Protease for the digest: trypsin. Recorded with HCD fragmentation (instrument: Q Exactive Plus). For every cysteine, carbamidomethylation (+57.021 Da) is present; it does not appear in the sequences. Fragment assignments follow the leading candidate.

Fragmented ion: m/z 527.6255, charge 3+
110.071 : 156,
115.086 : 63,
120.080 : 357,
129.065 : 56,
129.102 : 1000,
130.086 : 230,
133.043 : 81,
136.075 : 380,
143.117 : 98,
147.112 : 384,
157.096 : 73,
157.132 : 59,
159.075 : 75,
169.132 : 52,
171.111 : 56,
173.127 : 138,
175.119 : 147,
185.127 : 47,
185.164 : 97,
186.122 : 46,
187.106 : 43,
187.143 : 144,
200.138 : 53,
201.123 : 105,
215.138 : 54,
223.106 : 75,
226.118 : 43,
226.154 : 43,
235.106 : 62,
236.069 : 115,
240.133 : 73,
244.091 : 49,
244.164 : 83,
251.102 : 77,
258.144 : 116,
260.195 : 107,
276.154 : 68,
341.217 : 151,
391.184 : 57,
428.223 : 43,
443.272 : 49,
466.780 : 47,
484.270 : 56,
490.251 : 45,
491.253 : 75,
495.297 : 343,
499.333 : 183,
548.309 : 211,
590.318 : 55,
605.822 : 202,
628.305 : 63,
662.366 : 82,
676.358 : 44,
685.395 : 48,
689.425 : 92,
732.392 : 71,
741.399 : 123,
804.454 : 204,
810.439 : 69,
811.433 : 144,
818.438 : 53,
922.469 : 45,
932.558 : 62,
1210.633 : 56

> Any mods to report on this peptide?
Nope.

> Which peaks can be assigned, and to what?
147.112: y1
689.425: y6
804.454: y7
932.558: y8
466.780: y8++
548.309: y9++
1210.633: y10
605.822: y10++
662.366: y11++
741.399: y13++
157.096: b2
258.144: b3
130.086: y1-NH3
200.138: y3-NH3++
499.333: y4-H2O
732.392: y13-H2O++
240.133: b3-H2O
129.102: a2
159.075: int(GT)
187.143: int(TI-CO)
215.138: int(TI)
136.075: immonium Y

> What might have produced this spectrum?
VGTIDYKDTATLRK
Certainty: 99%
Other candidates: none found

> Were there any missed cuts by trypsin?
2, after K7 and R13.

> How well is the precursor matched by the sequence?
m/z (calc) = 527.6263; error = -1.5 ppm.